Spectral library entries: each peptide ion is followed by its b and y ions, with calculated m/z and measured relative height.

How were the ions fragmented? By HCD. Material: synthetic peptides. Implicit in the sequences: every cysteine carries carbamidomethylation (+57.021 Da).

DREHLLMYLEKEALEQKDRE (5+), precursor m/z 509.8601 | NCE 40
148.060 / 55 (y1)
269.622 / 27 (b4++)
272.135 / 11 (b2)
304.162 / 37 (y2)
326.164 / 61 (b5++)
338.175 / 5 (y5++)
373.188 / 8 (y9+++)
382.706 / 100 (b6++)
401.178 / 13 (b3)
402.696 / 4 (y6++)
419.188 / 44 (y3)
448.226 / 50 (b7++)
459.238 / 9 (y7++)
494.757 / 9 (y8++)
496.595 / 3 (y12+++)
529.758 / 19 (b8++)
538.237 / 98 (b4)
547.283 / 38 (y4)
550.949 / 4 (y13+++)
559.278 / 10 (y9++)
586.300 / 4 (b9++)
623.325 / 26 (y10++)
650.821 / 4 (b10++)
651.321 / 36 (b5)
675.342 / 34 (y5)
687.847 / 8 (y11++)
744.389 / 10 (y12++)
764.405 / 26 (b6)
779.390 / 4 (b12++)
804.385 / 28 (y6)
825.920 / 8 (y13++)
895.445 / 26 (b7)
917.469 / 11 (y7)
988.506 / 15 (y8)
1058.509 / 10 (b8)
1117.548 / 13 (y9)
1245.643 / 3 (y10)

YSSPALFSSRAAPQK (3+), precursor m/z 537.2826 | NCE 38
147.113 / 48 (y1)
251.103 / 29 (b2)
275.171 / 8 (y2)
372.224 / 63 (y3)
422.735 / 8 (y8++)
443.261 / 9 (y4)
496.270 / 32 (y9++)
514.298 / 5 (y5)
552.812 / 48 (y10++)
588.330 / 40 (y11++)
636.857 / 47 (y12++)
668.338 / 2 (b13++)
680.373 / 12 (y13++)
723.889 / 7 (y14++)
757.432 / 16 (y7)
844.464 / 67 (y8)
991.532 / 100 (y9)
1104.616 / 42 (y10)
1175.653 / 29 (y11)
1272.706 / 6 (y12)

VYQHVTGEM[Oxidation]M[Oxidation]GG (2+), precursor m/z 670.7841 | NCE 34
133.061 / 8 (y2)
263.139 / 35 (b2)
280.096 / 100 (y3)
391.198 / 20 (b3)
427.132 / 31 (y4)
457.722 / 21 (b8++)
528.257 / 76 (b4)
531.240 / 27 (b9++)
613.196 / 10 (y6)
627.325 / 76 (b5)
728.373 / 36 (b6)
785.394 / 19 (b7)
914.437 / 78 (b8)
1061.472 / 30 (b9)

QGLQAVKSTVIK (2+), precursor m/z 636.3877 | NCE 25
147.113 / 100 (y1)
186.087 / 21 (b2)
260.197 / 67 (y2)
299.171 / 61 (b3)
427.230 / 21 (b4)
460.313 / 9 (y4)
487.306 / 18 (y9++)
498.267 / 9 (b5)
506.793 / 9 (b10++)
543.848 / 45 (y10++)
547.345 / 39 (y5)
572.358 / 33 (y11++)
597.336 / 33 (b6)
675.440 / 61 (y6)
774.508 / 45 (y7)
845.545 / 79 (y8)
973.604 / 73 (y9)
1012.579 / 27 (b10)
1125.663 / 33 (b11)

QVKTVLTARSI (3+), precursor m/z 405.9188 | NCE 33
132.102 / 3 (y1)
219.134 / 3 (y2)
228.134 / 2 (b2)
274.164 / 3 (y5++)
375.235 / 7 (y3)
421.261 / 4 (b8++)
446.272 / 40 (y4)
457.277 / 4 (b4)
547.320 / 100 (y5)
556.345 / 5 (b5)
660.404 / 17 (y6)
759.472 / 2 (y7)
860.520 / 3 (y8)

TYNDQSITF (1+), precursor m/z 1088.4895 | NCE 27
265.118 / 49 (b2)
267.134 / 23 (y2)
379.161 / 32 (b3)
494.188 / 88 (b4)
595.309 / 12 (y5)
622.247 / 71 (b5)
709.279 / 100 (b6)
822.363 / 36 (b7)
824.378 / 4 (y7)
923.411 / 22 (b8)

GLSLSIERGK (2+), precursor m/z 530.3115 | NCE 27
147.113 / 3 (y1)
171.113 / 25 (b2)
204.134 / 3 (y2)
258.145 / 36 (b3)
345.201 / 4 (y6++)
360.235 / 10 (y3)
371.229 / 3 (b4)
401.743 / 19 (y7++)
445.259 / 90 (y8++)
458.261 / 5 (b5)
489.278 / 18 (y4)
501.801 / 7 (y9++)
602.362 / 28 (y5)
689.394 / 100 (y6)
700.388 / 1 (b7)
802.478 / 24 (y7)
856.489 / 3 (b8)
889.510 / 50 (y8)
913.510 / 3 (b9)